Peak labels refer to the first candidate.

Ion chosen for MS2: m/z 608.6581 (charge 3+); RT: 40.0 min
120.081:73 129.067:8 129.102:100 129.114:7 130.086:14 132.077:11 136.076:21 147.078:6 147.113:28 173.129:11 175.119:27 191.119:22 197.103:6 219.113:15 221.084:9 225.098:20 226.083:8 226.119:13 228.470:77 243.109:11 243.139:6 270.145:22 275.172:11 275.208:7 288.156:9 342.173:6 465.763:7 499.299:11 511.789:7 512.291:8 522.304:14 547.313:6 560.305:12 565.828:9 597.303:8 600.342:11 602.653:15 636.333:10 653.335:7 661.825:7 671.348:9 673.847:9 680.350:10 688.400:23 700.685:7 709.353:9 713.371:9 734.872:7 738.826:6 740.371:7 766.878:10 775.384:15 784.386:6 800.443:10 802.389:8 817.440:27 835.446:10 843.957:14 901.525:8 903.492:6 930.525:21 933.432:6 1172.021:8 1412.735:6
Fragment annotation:
ion	m/z
y1-H2O	129.102
immonium R	129.114
y1-NH3	130.086
y1	147.113
a2	197.103
b2	225.098
y2	275.208
y8-H2O++	499.299
y5-NH3	600.342
precursor-H2O+++	602.653
b11++	661.825
b12-H2O++	709.353
b13-NH3++	766.878
b13++	775.384
y13++	800.443
y14-NH3++	835.446
y14++	843.957
What it could be: {"HSLDQDLLREDLNKK": "90%"}
PTMs: none
Elemental formula: C77H130N24O27
Mass error: -0.7 ppm
Explained intensity: 31%
Cleavages seen: 5 of 14
Species: Homo sapiens
Stretches of unproven order: L3-D11, L12-N13
Probable second peptide in the scan: SSLLEKGLDGAK, 2+, precursor 609.34. Ions: y3 275.172, b3 288.156, y6 560.305, y7 688.400, y8 817.440, y9 930.525

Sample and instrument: The material is from Homo sapiens. Sample conditions: strain: HEK-293T; material: nuclear extract; extract: mNeonGreen-Trap immunoprecipitation. The enzyme used for digestion was trypsin. Run on Orbitrap Exploris 480, fragmented with HCD.